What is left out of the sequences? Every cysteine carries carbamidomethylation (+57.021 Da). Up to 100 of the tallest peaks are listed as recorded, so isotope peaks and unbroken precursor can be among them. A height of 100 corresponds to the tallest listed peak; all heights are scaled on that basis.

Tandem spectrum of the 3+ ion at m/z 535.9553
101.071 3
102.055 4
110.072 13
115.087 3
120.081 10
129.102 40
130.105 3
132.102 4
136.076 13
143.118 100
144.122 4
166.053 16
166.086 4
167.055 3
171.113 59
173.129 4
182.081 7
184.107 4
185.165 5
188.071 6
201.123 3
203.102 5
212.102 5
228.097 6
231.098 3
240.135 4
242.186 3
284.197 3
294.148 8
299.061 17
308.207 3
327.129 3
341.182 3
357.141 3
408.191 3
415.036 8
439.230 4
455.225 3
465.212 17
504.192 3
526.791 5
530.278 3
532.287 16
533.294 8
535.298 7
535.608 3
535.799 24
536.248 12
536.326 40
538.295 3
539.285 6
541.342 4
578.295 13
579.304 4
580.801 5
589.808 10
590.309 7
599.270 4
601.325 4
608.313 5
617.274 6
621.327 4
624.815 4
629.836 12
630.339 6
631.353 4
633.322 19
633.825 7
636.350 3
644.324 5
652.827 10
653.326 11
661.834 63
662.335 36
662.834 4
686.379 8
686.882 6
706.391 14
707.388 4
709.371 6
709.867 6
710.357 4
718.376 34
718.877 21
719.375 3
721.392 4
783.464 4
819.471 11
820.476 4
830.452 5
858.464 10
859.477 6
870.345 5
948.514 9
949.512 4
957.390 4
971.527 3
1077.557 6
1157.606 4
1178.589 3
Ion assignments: 166.053 y1 | 294.148 y2 | 408.191 y3 | 465.212 y4 | 578.295 y5 | 706.391 y6 | 819.471 y7 | 948.514 y8 | 1077.557 y9 | 539.285 y9^2 | 589.808 y10^2 | 633.322 y11^2 | 661.834 y12^2 | 718.376 y13^2 | 171.113 b2 | 284.197 b3 | 580.801 y10-H2O^2 | 601.325 y11-CH4SO^2 | 624.815 y11-NH3^2 | 629.836 y12-CH4SO^2 | 652.827 y12-H2O^2 | 653.326 y12-NH3^2 | 686.379 y13-CH4SO^2 | 709.371 y13-H2O^2 | 143.118 a2 | 530.278 precursor-NH3^3 | 203.102 internal TE-CO | 231.098 internal TE | 242.186 internal LK | 102.055 imm(E) | 144.122 a2 iso1 | 167.055 y1 iso1 | 590.309 y10^2 iso1 | 630.339 y12-CH4SO^2 iso1 | 633.825 y11^2 iso1 | 662.335 y12^2 iso1 | 662.834 y12^2 iso2 | 686.882 y13-CH4SO^2 iso1 | 707.388 y6 iso1 | 709.867 y13-H2O^2 iso1 | 718.877 y13^2 iso1 | 719.375 y13^2 iso2 | 820.476 y7 iso1 | 949.512 y8 iso1
First choice: AVIGSTEELKIGNKM(ox)
Match probability: 99%
Lower-ranked matches: none found
Modifications: oxidation on M15; Formula: C68H120N18O24S; Calculated monoisotopic mass: 1604.8444 Da; Mass error: -0.2 ppm; Matched intensity: 60%; Bond coverage: 13 of 14; Source protein: Septin-6 (SEPTIN6, Q14141); Species: Homo sapiens; Observed mass: 1604.844 Da; Order not fixed by the main ion series: A1-V2

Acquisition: The origin of the sample is Homo sapiens. Conditions of this sample: material: prefrontal cortex, sarkosyl-insoluble filament extract; clinical group: FTLD-TDP type C; extract: sarkosyl-insoluble, chymotrypsin digest; fraction: 4. Enzyme used for proteolysis: chymotrypsin. MS/MS on Q Exactive Plus, fragmentation by HCD.